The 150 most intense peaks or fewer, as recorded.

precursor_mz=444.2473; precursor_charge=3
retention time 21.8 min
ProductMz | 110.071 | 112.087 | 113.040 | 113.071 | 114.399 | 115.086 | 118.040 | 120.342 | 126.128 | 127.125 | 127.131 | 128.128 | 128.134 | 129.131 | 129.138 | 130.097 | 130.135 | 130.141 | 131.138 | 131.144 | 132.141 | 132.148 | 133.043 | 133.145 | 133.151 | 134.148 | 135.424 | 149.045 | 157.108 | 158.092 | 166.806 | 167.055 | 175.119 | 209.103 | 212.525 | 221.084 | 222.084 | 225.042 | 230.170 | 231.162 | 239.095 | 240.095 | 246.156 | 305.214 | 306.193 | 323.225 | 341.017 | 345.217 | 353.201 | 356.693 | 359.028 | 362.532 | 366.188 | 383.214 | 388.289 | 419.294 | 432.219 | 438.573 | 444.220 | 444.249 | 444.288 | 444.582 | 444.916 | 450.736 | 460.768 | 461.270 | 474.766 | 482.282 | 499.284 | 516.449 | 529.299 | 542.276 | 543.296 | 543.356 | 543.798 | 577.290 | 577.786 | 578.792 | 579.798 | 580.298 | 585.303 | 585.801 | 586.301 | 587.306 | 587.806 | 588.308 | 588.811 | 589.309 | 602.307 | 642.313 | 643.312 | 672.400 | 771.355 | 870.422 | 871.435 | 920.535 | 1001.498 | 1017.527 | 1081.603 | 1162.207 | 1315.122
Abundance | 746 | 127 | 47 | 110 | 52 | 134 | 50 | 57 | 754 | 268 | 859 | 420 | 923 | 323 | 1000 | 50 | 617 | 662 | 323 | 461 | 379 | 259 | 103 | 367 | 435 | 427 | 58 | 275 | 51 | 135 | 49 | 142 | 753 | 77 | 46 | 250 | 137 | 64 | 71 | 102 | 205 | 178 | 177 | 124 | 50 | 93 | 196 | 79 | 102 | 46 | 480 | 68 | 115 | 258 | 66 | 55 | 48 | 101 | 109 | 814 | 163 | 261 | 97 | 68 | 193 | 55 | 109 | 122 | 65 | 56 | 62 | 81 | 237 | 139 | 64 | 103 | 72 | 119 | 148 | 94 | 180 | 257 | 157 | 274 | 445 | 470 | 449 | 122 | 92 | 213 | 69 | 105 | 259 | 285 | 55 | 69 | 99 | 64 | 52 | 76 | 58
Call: [TMTpro]-RVEC[Carbamidomethyl]VHAR
Reliability: confident, 99%
Mods: a TMTpro tag on the N-terminus and carbamidomethylation on C4
Formula: C49[13C]7H96N18[15N]2O15S
Calculated mass: 1329.7260 Da
Precursor mass error: -4.5 ppm
Intensity explained: 65%
Bond coverage: 7 of 7
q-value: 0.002
Observed mass: 1329.720 Da
Labelled peaks: 110.07 (immonium H); 112.09 (immonium R-17); 126.13 (tag reporter); 127.13 (tag reporter); 127.13 (tag reporter); 128.13 (tag reporter); 128.13 (tag reporter); 129.13 (tag reporter); 129.14 (tag reporter); 130.14 (tag reporter); 130.14 (tag reporter); 131.14 (tag reporter); 131.14 (tag reporter); 132.14 (tag reporter); 132.15 (tag reporter); 133.04 (immonium C(cam)); 133.15 (tag reporter); 133.15 (tag reporter); 134.15 (tag reporter); 157.11 (y(1)-18); 158.09 (y(1)-17); 175.12 (y(1)); 231.16 (b(1)^2+); 246.16 (y(2)); 305.21 (tag ion); 345.22 (b(3)^2+); 366.19 (y(3)-17); 383.21 (y(3)); 438.57 (prec-17^3+); 444.25 (prec^3+); 444.58 (prec^3+ M+1); 444.92 (prec^3+ M+2); 474.77 (b(5)^2+); 482.28 (y(4)); 543.30 (b(6)^2+); 543.36 (b(2)-17); 543.80 (b(6)^2+ M+1); 642.31 (y(5)); 643.31 (y(5) M+1); 672.40 (b(3)-17); 771.36 (y(6)); 870.42 (y(7))

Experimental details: Taxonomy: Homo sapiens. Peptides were generated by digestion with trypsin. Data were collected with HCD fragmentation on Orbitrap Exploris 480.